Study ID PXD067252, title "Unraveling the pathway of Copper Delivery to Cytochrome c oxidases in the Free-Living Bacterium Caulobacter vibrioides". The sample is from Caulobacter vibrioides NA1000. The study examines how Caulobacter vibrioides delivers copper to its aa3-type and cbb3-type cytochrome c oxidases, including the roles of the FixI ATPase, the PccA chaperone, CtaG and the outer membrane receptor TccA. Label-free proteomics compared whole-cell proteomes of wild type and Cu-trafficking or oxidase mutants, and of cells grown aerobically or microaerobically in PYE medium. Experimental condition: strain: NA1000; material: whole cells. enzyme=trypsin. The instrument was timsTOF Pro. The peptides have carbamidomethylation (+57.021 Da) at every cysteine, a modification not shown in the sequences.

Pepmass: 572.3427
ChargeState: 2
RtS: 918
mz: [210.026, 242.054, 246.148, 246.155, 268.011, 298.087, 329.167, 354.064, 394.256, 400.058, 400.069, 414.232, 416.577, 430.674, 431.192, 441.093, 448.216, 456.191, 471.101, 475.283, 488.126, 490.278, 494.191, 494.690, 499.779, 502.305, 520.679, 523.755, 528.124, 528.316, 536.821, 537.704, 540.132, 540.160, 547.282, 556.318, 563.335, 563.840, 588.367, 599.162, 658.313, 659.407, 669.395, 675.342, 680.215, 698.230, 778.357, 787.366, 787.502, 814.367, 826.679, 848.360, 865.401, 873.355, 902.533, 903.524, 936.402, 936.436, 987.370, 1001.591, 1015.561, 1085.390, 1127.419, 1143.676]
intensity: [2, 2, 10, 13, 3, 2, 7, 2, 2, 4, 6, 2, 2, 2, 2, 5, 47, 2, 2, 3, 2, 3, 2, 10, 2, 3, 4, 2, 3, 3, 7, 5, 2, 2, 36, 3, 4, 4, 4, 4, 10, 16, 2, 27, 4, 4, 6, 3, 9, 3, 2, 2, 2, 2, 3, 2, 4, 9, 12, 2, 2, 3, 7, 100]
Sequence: AAVDKAIEKAK, high, 90%
Modified residues: none | Monoisotopic mass: 1142.6659 Da | Precursor mass error: +4.3 ppm | Share of listed intensity explained: 36% | Cleavages seen: 7 of 10 | From protein: Malonyl CoA-acyl carrier protein transacylase (CCNA_01746, A0A0H3C853) | Protein's organism: Caulobacter vibrioides | Observed mass: 1142.671 Da | Order not fixed by the main ion series: E8-K11
Peak annotations: 475.283 y4, 588.367 y5, 659.407 y6, 787.502 y7, 394.256 y7²⁺, 902.533 y8, 1001.591 y9, 536.821 y10²⁺, 556.318 b6, 669.395 b7, 528.316 y10-NH3²⁺, 490.278 b10-H2O²⁺, 563.335 parent-H2O²⁺, 1143.676 parent, 563.840 parent-H2O²⁺+i